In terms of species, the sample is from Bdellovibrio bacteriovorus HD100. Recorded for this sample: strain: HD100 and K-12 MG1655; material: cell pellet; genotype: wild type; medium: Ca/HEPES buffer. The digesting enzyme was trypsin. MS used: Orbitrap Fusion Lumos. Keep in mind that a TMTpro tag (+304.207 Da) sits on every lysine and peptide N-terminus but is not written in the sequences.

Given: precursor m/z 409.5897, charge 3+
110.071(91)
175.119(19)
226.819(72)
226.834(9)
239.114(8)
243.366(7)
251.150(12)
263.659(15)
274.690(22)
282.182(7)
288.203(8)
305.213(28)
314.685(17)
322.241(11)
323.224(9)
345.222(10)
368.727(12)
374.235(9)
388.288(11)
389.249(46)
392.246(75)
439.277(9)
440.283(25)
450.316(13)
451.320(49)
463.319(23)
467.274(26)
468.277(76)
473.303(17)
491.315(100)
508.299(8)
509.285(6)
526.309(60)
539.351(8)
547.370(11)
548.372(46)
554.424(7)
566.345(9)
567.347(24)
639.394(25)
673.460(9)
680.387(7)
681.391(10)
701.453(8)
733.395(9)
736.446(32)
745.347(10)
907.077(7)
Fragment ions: y1 = 175.119, y2 = 288.203, y3 = 389.249, y4 = 526.309, y4++ = 263.659, y5 = 639.394, y6 = 736.446, y6++ = 368.727, b1 = 392.246, b2 = 491.315, b4 = 701.453, y4-H2O = 508.299, y4-NH3 = 509.285, b2-H2O = 473.303, a2 = 463.319, a4 = 673.460, internal HT = 239.114, internal LH = 251.150, immonium H = 110.071, whole tag = 305.213
Best match: SVPLHTLR 0.99
Modifications: only the fixed ones; Elemental formula: C49[13C]7H96N14[15N]2O14; Calculated mass: 1225.7467 Da; Error: +0.4 ppm; Source protein: Small ribosomal subunit protein uS3 (rpsC, Q6MJ20); Protein's organism: Bdellovibrio bacteriovorus; Order not fixed by the main ion series: none